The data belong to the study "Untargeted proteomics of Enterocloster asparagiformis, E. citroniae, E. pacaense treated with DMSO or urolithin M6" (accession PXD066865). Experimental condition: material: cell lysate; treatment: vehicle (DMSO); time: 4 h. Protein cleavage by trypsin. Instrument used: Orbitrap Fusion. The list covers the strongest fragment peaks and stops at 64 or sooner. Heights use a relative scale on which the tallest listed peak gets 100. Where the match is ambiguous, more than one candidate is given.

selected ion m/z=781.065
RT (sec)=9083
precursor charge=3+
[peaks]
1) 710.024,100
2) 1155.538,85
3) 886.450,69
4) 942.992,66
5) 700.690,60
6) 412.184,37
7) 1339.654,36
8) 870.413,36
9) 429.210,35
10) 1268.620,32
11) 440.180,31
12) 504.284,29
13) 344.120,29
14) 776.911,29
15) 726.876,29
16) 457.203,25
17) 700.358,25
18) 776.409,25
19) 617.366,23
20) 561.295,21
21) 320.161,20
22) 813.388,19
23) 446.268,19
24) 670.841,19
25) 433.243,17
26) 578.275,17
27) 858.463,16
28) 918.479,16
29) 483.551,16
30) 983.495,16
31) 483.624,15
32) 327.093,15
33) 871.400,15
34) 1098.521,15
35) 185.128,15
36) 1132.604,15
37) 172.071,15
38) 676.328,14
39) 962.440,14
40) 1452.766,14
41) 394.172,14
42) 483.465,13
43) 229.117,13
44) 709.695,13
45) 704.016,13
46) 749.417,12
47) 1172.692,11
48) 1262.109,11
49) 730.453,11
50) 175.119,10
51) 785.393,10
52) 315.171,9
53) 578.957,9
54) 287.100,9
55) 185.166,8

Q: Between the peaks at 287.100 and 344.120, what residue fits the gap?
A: The spacing of 57.020 matches glycine (G), whose residue mass is 57.021.

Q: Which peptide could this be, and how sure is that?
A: NGDGIIGYVLAIGDIGHN[Deamidated]DSIAR
Estimated confidence: confident, 99%

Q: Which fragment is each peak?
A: 172.07 (b2), 175.12 (y1), 185.13 (internal LA), 229.12 (internal DI), 287.10 (b3), 320.16 (internal GYV), 327.09 (b4-NH3), 344.12 (b4), 429.21 (a5), 433.24 (internal IGYV), 440.18 (b5-NH3), 446.27 (y4), 457.20 (b5), 561.30 (y5), 578.28 (y11^2+), 676.33 (y6), 726.88 (y14^2+), 776.41 (y15^2+), 776.91 (y15^2+ 13C), 813.39 (y7), 870.41 (y8), 886.45 (y17^2+), 942.99 (y18^2+), 983.50 (y9), 1098.52 (y10), 1155.54 (y11), 1268.62 (y12), 1339.65 (y13), 1452.77 (y14)

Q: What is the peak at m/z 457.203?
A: The annotation at m/z 457.203 is b5, which stands for the first 5 residues (NGDGI), charge 1+.

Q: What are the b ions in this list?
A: b2, b3, b4 and b5.